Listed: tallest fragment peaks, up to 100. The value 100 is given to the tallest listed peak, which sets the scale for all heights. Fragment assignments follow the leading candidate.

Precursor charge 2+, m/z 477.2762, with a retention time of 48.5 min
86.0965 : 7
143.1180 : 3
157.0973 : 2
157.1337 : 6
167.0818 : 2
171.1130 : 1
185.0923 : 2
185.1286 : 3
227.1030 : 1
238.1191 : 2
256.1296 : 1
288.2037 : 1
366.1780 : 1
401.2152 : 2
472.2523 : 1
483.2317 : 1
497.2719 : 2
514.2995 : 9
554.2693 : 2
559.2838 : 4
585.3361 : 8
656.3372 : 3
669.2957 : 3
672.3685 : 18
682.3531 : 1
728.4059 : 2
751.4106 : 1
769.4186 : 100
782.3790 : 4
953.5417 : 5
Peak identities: 86.0965 = immonium L/I, 157.0973 = internal PS-28, 157.1337 = a(2), 167.0818 = internal PS-18, 185.0923 = internal PS, 185.1286 = b(2), 227.1030 = internal PE, 238.1191 = internal PSA-18, 256.1296 = internal PSA, 288.2037 = y(2), 497.2719 = y(4)-17, 514.2995 = y(4), 585.3361 = y(5), 672.3685 = y(6), 751.4106 = y(7)-18, 769.4186 = y(7), 953.5417 = precursor
Candidates:
1. ALPSAPERL	firm
Elemental formula: C42H72N12O13; Calculated monoisotopic mass: 952.5342 Da; Mass error: +3.8 ppm; Matched intensity: 86%; Cleavages seen: 5 of 8; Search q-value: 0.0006; Protein match: Prolyl hydroxylase EGLN2 (EGLN2, Q96KS0); Residues: 169-177; Taxon: Homo sapiens

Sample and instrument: The sample analysed here came from Homo sapiens. Protease digestion: not performed. Acquired on Orbitrap Fusion.